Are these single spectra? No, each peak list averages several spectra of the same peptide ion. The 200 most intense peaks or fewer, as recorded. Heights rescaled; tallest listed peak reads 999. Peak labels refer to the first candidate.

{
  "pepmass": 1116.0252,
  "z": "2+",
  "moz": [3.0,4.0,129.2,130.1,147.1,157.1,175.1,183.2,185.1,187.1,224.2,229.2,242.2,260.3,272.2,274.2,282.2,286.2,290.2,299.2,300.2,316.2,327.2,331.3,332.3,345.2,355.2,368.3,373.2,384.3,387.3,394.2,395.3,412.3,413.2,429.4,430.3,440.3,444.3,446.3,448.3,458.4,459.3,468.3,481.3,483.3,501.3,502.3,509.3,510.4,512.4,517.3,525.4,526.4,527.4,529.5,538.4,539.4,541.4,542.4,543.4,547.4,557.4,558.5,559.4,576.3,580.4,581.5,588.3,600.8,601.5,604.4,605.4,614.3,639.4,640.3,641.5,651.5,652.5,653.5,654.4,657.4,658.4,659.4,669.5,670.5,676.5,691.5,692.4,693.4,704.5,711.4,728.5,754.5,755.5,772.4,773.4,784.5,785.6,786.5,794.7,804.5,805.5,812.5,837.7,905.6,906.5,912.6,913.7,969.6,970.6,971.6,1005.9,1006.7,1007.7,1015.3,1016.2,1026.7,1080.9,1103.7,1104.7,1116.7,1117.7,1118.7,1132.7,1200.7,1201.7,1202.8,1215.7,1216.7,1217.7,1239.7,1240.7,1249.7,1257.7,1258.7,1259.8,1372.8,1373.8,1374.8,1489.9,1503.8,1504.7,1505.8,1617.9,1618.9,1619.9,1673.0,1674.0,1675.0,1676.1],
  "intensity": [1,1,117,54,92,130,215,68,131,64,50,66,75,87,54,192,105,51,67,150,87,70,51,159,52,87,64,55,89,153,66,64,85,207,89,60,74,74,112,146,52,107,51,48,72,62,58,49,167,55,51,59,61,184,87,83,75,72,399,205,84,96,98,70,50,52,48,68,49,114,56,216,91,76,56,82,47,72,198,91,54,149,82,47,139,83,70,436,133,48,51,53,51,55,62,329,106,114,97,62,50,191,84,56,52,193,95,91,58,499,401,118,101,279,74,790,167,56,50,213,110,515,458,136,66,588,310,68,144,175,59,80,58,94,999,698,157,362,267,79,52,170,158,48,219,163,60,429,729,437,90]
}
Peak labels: a2 or y1 at 175.1 | b2-H2O at 185.1 | b3-H2O at 282.2 | y2 at 290.2 | b4 at 387.3 | y4-NH3 at 429.4 | b5 at 444.3 | y4 at 446.3 | b6-H2O at 483.3 | b6 at 501.3 | y5 at 547.4 | y12^2 at 600.8 | y6 at 604.4 | y6 13C at 605.4 | b7 at 614.3 | y7 at 691.5 | y7 13C at 692.4 | b8-NH3 at 711.4 | b8 at 728.5 | y8 at 804.5 | y8 13C at 805.5 | y9 at 905.6 | y9 13C at 906.5 | y10 at 1006.7 | y10 13C at 1007.7 | y21^2 at 1015.3 | y11 at 1103.7 | y11 13C at 1104.7 | y12 at 1200.7 | y12 13C at 1201.7 | y13-H2O at 1239.7 | y13 at 1257.7 | y13 13C at 1258.7 | y14 at 1372.8 | y14 13C at 1373.8 | y15 at 1503.8 | y15 13C at 1504.7 | y16 at 1617.9 | y16 13C at 1618.9
Leading candidate: AMPSGGLNMDGPPTTLSGTGVDR - almost certain, 98%
Modified residues: none | Elemental formula: C91H151N27O34S2 | Stretches of unproven order: A1-M2, P3-S4, G20-V21, D22-R23

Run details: The sample originates from Zea mays. Fragmentation type: HCD. Fragment m/z values are accurate only to about 0.5.